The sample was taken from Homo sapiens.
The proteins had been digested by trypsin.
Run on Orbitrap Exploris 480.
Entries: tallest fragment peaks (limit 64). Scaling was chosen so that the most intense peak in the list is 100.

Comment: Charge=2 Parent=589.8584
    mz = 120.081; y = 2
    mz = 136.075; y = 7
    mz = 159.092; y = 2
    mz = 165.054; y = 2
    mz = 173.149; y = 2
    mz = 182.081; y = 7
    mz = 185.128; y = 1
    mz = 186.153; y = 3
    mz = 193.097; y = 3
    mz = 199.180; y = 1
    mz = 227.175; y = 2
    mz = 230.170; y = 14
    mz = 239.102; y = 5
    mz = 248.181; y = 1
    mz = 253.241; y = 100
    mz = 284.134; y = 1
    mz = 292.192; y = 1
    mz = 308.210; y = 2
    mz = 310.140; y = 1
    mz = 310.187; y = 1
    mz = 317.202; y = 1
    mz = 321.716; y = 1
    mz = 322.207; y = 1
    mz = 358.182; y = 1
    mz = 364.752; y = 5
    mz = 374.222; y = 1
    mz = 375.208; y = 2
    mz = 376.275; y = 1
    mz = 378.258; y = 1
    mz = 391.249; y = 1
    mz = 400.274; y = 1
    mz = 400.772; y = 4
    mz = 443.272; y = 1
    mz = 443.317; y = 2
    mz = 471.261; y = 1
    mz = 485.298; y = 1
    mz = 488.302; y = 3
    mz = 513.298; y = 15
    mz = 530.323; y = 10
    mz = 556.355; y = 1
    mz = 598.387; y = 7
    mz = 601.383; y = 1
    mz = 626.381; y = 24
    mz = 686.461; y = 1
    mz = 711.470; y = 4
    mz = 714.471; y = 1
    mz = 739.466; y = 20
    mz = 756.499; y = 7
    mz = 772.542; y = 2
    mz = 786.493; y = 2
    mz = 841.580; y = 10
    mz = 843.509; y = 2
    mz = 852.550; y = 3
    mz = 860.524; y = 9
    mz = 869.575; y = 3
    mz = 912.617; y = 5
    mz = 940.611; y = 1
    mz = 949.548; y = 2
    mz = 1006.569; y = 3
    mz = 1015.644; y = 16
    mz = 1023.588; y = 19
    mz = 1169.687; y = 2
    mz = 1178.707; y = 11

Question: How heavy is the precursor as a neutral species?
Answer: Applying (m/z − 1.00728) × 2 yields 1177.702 Da.

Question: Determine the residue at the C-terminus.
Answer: Tyrosine, i.e. Y.

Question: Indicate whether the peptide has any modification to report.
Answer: Yes, the following: a TMT 6/10/11-plex tag on the N-terminus.

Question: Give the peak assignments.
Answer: {"y1": 182.08, "y2": 239.10, "y3": 310.14, "b1": 317.20, "b2": 374.22, "b3": 530.32, "b4^2": 322.21, "b5": 756.50, "b6": 869.58, "b7": 940.61, "b3-NH3": 513.30, "b4-NH3": 626.38, "b5-NH3": 739.47, "b6-NH3": 852.55, "a6": 841.58, "a7": 912.62, "prec": 1178.71, "Y immonium": 136.08, "tag ion": 230.17}

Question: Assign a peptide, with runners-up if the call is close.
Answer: [TMT6plex]-SGRLLLAGY
Assignment confidence: very high, 99%
Runners-up: n/a

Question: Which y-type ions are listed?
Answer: y1, y2 and y3.

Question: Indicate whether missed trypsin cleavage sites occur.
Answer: 1 found, after R3.